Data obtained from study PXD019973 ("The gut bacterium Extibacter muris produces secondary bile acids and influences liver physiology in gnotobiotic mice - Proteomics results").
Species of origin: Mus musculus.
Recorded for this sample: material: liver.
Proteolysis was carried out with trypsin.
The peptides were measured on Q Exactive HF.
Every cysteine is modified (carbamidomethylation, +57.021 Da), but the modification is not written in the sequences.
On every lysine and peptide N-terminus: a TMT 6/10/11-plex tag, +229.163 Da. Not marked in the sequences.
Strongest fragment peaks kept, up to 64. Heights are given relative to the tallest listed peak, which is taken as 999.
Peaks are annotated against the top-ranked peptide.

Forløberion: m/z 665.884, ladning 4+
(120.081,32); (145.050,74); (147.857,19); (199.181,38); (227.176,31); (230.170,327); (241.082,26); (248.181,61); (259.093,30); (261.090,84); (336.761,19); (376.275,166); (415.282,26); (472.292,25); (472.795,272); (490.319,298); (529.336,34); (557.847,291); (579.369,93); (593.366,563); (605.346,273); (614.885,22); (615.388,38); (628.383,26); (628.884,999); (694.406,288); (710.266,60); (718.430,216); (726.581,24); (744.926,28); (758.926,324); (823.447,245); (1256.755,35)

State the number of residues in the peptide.
A total of 18 residues.

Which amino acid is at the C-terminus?
K = lysine.

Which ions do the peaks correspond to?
{"376.275": "y(1)", "490.319": "y(2)", "605.346": "y(3)", "718.430": "y(4)", "415.282": "b(3)^2", "472.795": "b(4)^2", "529.336": "b(5)^2", "557.847": "b(6)^2", "593.366": "b(7)^2", "1256.755": "b(8)", "628.884": "b(8)^2", "694.406": "b(9)^2", "758.926": "b(10)^2", "823.447": "b(11)^2", "199.181": "int(LI-CO)", "227.176": "int(LI)", "241.082": "int(EE-H2O)", "259.093": "int(EE)", "261.090": "int(ME)", "230.170": "whole tag"}

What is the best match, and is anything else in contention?
KIEDLGAAMEEALILDNK
Posterior probability: 0.98
Close rivals: none in contention

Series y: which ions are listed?
y1, y2, y3 and y4.

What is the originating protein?
Spectrin alpha chain, non-erythrocytic 1 (Sptan1, P16546), residues 2264 to 2281.

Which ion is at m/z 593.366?
The ion b(7)^2 accounts for m/z 593.366: the first 7 residues (KIEDLGA), charge 2+.